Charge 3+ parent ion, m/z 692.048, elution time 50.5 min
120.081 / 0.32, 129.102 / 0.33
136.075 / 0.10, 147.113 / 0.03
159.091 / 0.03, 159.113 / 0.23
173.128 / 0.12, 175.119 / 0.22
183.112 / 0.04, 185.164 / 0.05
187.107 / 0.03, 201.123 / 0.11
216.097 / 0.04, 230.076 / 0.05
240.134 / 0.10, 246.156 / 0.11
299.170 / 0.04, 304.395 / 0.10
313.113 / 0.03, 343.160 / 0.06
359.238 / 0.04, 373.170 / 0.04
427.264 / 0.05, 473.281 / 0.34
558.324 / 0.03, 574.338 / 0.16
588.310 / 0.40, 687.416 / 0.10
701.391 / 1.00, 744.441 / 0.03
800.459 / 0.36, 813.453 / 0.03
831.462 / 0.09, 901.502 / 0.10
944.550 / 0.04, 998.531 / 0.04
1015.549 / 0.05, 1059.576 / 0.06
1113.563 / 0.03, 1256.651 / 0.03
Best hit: KQGLFLGSLDNTVLDNIAR, probability 99%
Formula: C91H152N26O29 | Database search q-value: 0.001 | Residues whose order the peaks leave open: K1-L4
Labelled peaks:
175.12,y1
246.16,y2
359.24,y3
473.28,y4
588.31,y5
701.39,y6
800.46,y7
901.50,y8
1015.55,y9
427.26,b4
574.34,b5
687.42,b6
744.44,b7
831.46,b8
944.55,b9
1059.58,b10
998.53,y9-17
1113.56,y10-17
240.13,b2-17
120.08,b2-18(2+)
813.45,b8-18
1256.65,b12-18
173.13,internal SL-28
183.11,internal SL-18
201.12,internal SL
216.10,internal NT
230.08,internal DN
299.17,internal QGL
343.16,internal LDN
373.17,internal GSLD

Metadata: This one is from Prorocentrum donghaiense. Experimental condition: material: cells (field phytoplankton); setting: coastal sea, dinoflagellate bloom area; extract: tryptic peptides, high-pH reversed-phase fraction. The proteins were cleaved with trypsin. The fragmentation method was HCD, and the measurements were made on Q Exactive HF.